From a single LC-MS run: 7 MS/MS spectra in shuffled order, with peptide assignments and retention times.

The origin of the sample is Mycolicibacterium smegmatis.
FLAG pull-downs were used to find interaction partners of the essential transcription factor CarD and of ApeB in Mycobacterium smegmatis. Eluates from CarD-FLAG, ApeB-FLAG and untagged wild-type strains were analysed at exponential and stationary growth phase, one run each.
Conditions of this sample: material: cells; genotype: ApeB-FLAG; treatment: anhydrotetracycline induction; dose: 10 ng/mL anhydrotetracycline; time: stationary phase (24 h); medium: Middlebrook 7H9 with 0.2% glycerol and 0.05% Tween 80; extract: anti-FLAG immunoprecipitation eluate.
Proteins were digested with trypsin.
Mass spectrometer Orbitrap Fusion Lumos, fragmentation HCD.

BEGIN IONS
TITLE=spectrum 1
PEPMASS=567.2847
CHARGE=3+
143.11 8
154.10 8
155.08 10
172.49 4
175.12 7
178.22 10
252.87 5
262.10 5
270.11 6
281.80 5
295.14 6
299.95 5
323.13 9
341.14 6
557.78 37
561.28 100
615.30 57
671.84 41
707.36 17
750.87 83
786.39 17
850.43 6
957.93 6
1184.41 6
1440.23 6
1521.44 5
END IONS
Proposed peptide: QASALDIQREYYSR
Match confidence: 99%
Ions assigned:
175.12: y1
557.78: y8(2+)
615.30: y9(2+)
671.84: y10(2+)
707.36: y11(2+)
750.87: y12(2+)
786.39: y13(2+)
270.11: b3-NH3
341.14: b4-NH3
561.28: precursor-H2O(3+)
tR = 29.8 min

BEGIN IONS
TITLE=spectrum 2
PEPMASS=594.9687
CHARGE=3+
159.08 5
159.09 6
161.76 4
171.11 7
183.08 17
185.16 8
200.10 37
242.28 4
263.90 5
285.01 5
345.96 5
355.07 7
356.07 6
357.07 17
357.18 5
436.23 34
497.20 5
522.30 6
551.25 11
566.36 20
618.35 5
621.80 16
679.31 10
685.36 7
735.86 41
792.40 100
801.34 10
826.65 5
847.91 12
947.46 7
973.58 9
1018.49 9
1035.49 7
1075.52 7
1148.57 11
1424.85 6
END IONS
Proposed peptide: AQILDRVWSYDFGGR
Match confidence: 99%
Ions assigned:
436.23: y4
551.25: y5
801.34: y7
621.80: y10(2+)
679.31: y11(2+)
735.86: y12(2+)
792.40: y13(2+)
200.10: b2
847.91: y14-NH3(2+)
183.08: b2-NH3
159.09: imm. W
tR = 51.1 min

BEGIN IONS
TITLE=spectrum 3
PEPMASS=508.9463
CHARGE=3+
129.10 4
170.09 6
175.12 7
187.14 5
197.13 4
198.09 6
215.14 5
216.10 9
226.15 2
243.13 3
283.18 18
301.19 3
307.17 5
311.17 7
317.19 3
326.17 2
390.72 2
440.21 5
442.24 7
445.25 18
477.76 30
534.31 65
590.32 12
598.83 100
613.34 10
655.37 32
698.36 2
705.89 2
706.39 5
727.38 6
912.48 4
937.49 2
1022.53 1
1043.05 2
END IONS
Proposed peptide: GGTLEIARNPAQAAR
Match confidence: 99%
Ions assigned:
175.12: y1
317.19: y3
445.25: y4
613.34: y6
307.17: y6(2+)
727.38: y7
442.24: y8(2+)
477.76: y9(2+)
534.31: y10(2+)
598.83: y11(2+)
655.37: y12(2+)
705.89: y13(2+)
216.10: b3
912.48: b9
937.49: y9-NH3
590.32: y11-NH3(2+)
198.09: b3-H2O
311.17: b4-H2O
440.21: b5-H2O
390.72: b8-H2O(2+)
187.14: internal-TL-CO
197.13: internal-TL-H2O
215.14: internal-TL
243.13: internal-LE
tR = 21.3 min

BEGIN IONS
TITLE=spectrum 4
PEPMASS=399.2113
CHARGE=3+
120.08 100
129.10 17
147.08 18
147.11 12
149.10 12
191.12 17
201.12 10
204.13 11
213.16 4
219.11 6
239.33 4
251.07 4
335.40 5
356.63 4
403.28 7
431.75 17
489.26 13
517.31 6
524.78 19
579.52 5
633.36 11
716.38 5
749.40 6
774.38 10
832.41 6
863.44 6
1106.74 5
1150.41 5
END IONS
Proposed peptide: FADIFRGNAGK
Match confidence: 99%
Ions assigned:
147.11: y1
204.13: y2
749.40: y7
431.75: y8(2+)
489.26: y9(2+)
524.78: y10(2+)
219.11: b2
129.10: y1-H2O
191.12: a2
120.08: imm. F
tR = 28.3 min

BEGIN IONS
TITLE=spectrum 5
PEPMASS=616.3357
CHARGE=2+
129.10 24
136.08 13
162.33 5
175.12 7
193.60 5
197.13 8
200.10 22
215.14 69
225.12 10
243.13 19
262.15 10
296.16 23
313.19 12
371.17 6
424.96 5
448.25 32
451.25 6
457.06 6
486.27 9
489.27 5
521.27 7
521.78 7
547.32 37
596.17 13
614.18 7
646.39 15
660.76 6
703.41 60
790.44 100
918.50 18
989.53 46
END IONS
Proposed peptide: EIAQSGVVSVSR
Match confidence: 99%
Ions assigned:
175.12: y1
262.15: y2
448.25: y4
547.32: y5
646.39: y6
703.41: y7
790.44: y8
918.50: y9
989.53: y10
243.13: b2
486.27: y10-H2O(2+)
225.12: b2-H2O
296.16: b3-H2O
215.14: a2
200.10: internal-AQ
313.19: internal-IAQ
tR = 23.8 min

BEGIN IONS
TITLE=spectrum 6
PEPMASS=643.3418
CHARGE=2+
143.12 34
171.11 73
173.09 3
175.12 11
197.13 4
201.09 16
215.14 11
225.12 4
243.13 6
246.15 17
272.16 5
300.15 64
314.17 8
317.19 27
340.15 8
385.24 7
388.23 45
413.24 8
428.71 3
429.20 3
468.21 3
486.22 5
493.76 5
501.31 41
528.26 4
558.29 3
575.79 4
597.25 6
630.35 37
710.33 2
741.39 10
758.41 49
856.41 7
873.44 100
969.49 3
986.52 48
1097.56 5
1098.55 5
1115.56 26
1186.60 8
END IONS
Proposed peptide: VAELDQELAAAR
Match confidence: 99%
Ions assigned:
175.12: y1
246.15: y2
317.19: y3
388.23: y4
501.31: y5
630.35: y6
758.41: y7
873.44: y8
986.52: y9
493.76: y9(2+)
1115.56: y10
558.29: y10(2+)
1186.60: y11
171.11: b2
300.15: b3
413.24: b4
528.26: b5
969.49: b9
741.39: y7-NH3
856.41: y8-NH3
428.71: y8-NH3(2+)
1097.56: y10-H2O
143.12: a2
272.16: a3
385.24: a4
173.09: internal-AE-CO
201.09: internal-AE
215.14: internal-EL-CO
225.12: internal-EL-H2O
243.13: internal-EL
314.17: internal-AEL
429.20: internal-AELD
486.22: internal-ELDQ
1098.55: y10-H2O+i
tR = 34.7 min

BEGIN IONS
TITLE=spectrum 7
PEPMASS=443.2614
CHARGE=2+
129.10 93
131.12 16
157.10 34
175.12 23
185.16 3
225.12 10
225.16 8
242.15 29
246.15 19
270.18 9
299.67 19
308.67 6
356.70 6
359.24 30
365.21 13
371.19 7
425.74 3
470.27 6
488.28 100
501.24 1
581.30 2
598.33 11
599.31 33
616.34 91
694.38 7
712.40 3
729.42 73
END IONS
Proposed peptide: GVLQELAR
Match confidence: 99%
Ions assigned:
175.12: y1
246.15: y2
359.24: y3
488.28: y4
616.34: y5
308.67: y5(2+)
729.42: y6
365.21: y6(2+)
157.10: b2
270.18: b3
470.27: y4-H2O
598.33: y5-H2O
599.31: y5-NH3
299.67: y5-H2O(2+)
712.40: y6-NH3
356.70: y6-NH3(2+)
129.10: a2
242.15: internal-LQ
371.19: internal-LQE
tR = 34.4 min